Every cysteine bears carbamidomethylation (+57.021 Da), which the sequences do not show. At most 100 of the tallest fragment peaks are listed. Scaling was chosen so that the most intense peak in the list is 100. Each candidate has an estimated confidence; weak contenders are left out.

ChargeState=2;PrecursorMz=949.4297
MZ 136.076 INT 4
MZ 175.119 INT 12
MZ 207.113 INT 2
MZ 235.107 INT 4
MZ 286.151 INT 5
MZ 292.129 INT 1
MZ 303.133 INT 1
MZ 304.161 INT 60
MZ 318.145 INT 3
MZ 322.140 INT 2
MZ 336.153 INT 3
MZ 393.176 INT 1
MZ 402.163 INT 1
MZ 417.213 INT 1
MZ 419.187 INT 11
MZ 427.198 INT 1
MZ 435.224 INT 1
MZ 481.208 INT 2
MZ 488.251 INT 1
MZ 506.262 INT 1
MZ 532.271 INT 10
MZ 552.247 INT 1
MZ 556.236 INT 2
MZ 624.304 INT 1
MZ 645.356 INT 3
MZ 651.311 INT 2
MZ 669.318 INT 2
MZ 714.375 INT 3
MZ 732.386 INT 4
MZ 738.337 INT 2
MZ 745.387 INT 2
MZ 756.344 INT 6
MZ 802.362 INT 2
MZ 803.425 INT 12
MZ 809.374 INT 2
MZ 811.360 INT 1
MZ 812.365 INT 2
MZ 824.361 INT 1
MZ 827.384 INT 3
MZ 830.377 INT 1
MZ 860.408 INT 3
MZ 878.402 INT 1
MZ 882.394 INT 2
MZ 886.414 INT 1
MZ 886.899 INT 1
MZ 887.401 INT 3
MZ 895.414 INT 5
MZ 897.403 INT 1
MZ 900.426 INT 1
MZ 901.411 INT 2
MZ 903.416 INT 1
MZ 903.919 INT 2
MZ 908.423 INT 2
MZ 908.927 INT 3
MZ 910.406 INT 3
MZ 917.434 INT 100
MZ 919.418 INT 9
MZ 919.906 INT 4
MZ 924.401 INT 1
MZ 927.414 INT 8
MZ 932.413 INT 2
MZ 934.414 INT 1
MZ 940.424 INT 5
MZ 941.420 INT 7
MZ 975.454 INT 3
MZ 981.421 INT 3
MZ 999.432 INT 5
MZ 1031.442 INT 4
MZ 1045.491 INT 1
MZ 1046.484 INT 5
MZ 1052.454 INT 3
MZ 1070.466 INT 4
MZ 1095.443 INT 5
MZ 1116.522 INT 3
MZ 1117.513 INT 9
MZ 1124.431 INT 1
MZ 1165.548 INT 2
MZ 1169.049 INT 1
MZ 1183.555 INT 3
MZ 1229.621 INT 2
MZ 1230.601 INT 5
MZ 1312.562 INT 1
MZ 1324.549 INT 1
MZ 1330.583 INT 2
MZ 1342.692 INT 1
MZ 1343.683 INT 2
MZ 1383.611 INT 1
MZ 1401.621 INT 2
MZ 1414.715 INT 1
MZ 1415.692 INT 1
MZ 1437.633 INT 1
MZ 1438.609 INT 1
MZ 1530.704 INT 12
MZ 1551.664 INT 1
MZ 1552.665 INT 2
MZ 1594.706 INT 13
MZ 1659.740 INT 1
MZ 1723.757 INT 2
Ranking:
  YATYAM[+15.9949]LAGDASILDER, carrying a sodium ion in place of a proton (+21.982 Da) at an undetermined site (90%)
Neutral mass: 1896.845 Da
Peak labels: {"y(1) +R": 175.119, "y(2) +E": 304.161, "y(3) +D": 419.187, "y(4) +L": 532.271, "y(5) +I": 645.356, "y(6) +S": 732.386, "y(7) +A": 803.425, "b(2) +YA": 235.107, "b(3) +T": 336.153, "b(7)": 830.377, "b(8) +A": 901.411, "b(10) +GD[+21.9819]": 1095.443, "b(15)": 1594.706, "b(16) +E": 1723.757, "y(2)-H2O": 286.151, "y(3)-NH3": 402.163, "y(6)-H2O": 714.375, "b(3)-H2O": 318.145, "b(4)-H2O": 481.208, "b(5)-H2O": 552.247, "b(7)-H2O": 812.365, "b(10)-CH4SO": 1031.442, "b(15)-CH4SO": 1530.704, "b(16)-CH4SO": 1659.740, "a(2)": 207.113, "precursor-CH4SO^2+": 917.434, "imm. Y": 136.076}

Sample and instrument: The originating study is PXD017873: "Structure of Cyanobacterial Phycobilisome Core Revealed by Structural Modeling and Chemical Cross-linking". Organism(s): Synechocystis sp. PCC 6803 substr. GT-S. Recorded for this sample: treatment: BS3 chemical cross-linking. The digestion used trypsin. The mass spectrometer used for acquisition was Q Exactive HF.